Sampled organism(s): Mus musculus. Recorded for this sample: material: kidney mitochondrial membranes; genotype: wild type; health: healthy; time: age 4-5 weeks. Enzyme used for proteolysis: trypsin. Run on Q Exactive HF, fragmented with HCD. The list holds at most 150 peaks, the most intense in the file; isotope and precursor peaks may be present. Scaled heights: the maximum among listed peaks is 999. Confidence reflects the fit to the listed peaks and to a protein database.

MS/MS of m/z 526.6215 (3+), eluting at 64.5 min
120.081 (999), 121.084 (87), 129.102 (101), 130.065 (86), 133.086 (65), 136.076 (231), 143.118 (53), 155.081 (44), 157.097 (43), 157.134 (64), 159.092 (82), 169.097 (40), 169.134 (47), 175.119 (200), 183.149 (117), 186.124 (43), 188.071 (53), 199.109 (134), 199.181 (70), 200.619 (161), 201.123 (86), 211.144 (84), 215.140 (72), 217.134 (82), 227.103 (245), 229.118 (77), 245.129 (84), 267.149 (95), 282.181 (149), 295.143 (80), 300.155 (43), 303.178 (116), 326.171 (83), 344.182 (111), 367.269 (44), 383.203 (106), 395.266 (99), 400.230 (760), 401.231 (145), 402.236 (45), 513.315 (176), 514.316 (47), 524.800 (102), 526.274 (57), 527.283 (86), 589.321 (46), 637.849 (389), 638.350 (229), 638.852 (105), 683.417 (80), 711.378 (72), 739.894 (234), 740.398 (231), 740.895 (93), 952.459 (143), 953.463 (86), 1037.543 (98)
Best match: VGFPEVMLGILPGAR with a sodium ion in place of a proton (+21.982 Da) (unlocalised)
Assignment confidence: 0.90
From protein: Peroxisomal bifunctional enzyme (Ehhadh, Q9DBM2); Neutral mass: 1576.843 Da
Explained peaks: {"120.081": "F immonium", "400.230": "y4", "637.849": "y12^2", "739.894": "y14^2", "740.398": "y14^2 13C", "638.350": "y12^2 13C", "175.119": "y1", "513.315": "y5", "200.619": "y4^2", "401.231": "y4 13C", "952.459": "b9", "183.149": "LP-28 internal", "303.178": "y3", "383.203": "b4-18", "638.852": "y12^2 13C2", "129.102": "a2", "740.895": "y14^2 13C2", "121.084": "F immonium 13C", "953.463": "b9 13C", "201.123": "y4^2 13C", "211.144": "LP internal", "245.129": "FP internal", "217.134": "FP-28 internal", "683.417": "y7", "711.378": "y13^2", "514.316": "y5 13C", "589.321": "y11^2", "402.236": "y4 13C2", "155.081": "PG internal", "157.097": "b2"}